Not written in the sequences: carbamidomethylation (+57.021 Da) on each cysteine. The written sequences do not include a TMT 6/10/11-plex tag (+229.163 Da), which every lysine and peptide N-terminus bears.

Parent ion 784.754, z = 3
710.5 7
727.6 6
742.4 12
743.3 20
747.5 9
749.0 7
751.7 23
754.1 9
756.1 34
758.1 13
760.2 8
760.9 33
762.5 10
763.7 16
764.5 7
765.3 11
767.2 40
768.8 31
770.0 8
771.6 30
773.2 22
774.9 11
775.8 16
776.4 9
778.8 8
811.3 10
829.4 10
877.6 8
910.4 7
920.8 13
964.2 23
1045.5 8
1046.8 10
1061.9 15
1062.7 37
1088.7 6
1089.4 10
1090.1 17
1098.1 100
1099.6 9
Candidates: {"PVSSAASVYAGAGGSGSRISVSR": "85%"}
PTMs: only the fixed ones; Monoisotopic mass: 2351.2396 Da; Share of listed intensity explained: 22%; Bond coverage: 7 of 22; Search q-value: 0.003; Source protein: Keratin, type I cytoskeletal 18 (KRT18, P05783); Organism: Homo sapiens; Observed mass: 2351.240 Da; Stretches of unproven order: P1-V2, S4-A6, V8-A12, G13-G16, S17-S22
Identified fragments:
710.5 7 n/a
727.6 6 n/a
742.4 12 b(6)
743.3 20 n/a
747.5 9 n/a
749.0 7 n/a
751.7 23 n/a
754.1 9 n/a
756.1 34 n/a
758.1 13 n/a
760.2 8 n/a
760.9 33 n/a
762.5 10 y(16)++
763.7 16 n/a
764.5 7 n/a
765.3 11 n/a
767.2 40 n/a
768.8 31 n/a
770.0 8 n/a
771.6 30 n/a
773.2 22 n/a
774.9 11 b(16)++
775.8 16 n/a
776.4 9 n/a
778.8 8 precursor-H2O+++
811.3 10 b(7)-H2O
829.4 10 b(7)
877.6 8 n/a
910.4 7 b(8)-H2O
920.8 13 y(20)++
964.2 23 y(21)++
1045.5 8 n/a
1046.8 10 n/a
1061.9 15 n/a
1062.7 37 y(11)
1088.7 6 n/a
1089.4 10 b(22)++
1090.1 17 n/a
1098.1 100 n/a
1099.6 9 n/a

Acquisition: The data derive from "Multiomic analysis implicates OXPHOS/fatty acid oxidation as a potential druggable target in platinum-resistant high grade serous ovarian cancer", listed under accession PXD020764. The sample comes from Homo sapiens. Sample details: material: cells; health: high grade serous ovarian cancer; extract: acetyl-lysine peptide enrichment (acetylome); multiplexed conditions: cell line pairs (platinum-sensitive and resistant), carboplatin 8 h, 24 h or vehicle, plus bridge channel. Digestion enzyme: trypsin. The fragmentation method was CID, and the measurements were made on Orbitrap Fusion. Fragment m/z values are accurate only to about 0.5.